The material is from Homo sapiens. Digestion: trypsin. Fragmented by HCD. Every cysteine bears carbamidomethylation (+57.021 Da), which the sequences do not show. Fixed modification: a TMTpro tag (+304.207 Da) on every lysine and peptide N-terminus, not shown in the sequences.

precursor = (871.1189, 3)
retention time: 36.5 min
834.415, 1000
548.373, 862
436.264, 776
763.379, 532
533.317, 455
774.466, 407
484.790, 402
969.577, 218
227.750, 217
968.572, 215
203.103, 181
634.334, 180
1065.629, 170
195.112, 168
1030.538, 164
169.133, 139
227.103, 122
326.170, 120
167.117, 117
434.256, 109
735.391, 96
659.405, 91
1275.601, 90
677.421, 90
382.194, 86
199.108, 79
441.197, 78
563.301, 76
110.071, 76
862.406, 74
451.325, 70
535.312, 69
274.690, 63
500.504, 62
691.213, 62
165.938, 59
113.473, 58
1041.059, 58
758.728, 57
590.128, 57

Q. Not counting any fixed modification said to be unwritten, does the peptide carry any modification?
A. No, none.

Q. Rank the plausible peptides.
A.
1) EEAEAPVEDGSQPPPPEPK, probability 99%

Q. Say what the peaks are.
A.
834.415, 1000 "b5"
548.373, 862 "y2"
436.264, 776 "y5++"
763.379, 532 "b4"
533.317, 455 "y7++"
774.466, 407 "y4"
484.790, 402 "y6++"
969.577, 218 "y6 isotope"
227.750, 217 "?"
968.572, 215 "y6"
203.103, 181 "?"
634.334, 180 "b3"
1065.629, 170 "y7"
195.112, 168 "PP internal"
1030.538, 164 "b7"
169.133, 139 "?"
227.103, 122 "PE internal"
326.170, 120 "PVE internal"
167.117, 117 "PP-CO internal"
434.256, 109 "b1"
735.391, 96 "?"
659.405, 91 "y3-H2O"
1275.601, 90 "?"
677.421, 90 "y3"
382.194, 86 "?"
199.108, 79 "PE-CO internal"
441.197, 78 "PVED internal"
563.301, 76 "b2"
110.071, 76 "?"
862.406, 74 "?"
451.325, 70 "y1"
535.312, 69 "?"
274.690, 63 "y2++"
500.504, 62 "?"
691.213, 62 "?"
165.938, 59 "?"
113.473, 58 "?"
1041.059, 58 "?"
758.728, 57 "?"
590.128, 57 "?"

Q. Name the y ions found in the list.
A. y1, y2, y3, y4, y5, y6 and y7.

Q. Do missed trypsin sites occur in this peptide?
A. No.

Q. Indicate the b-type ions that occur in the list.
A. b1, b2, b3, b4, b5 and b7.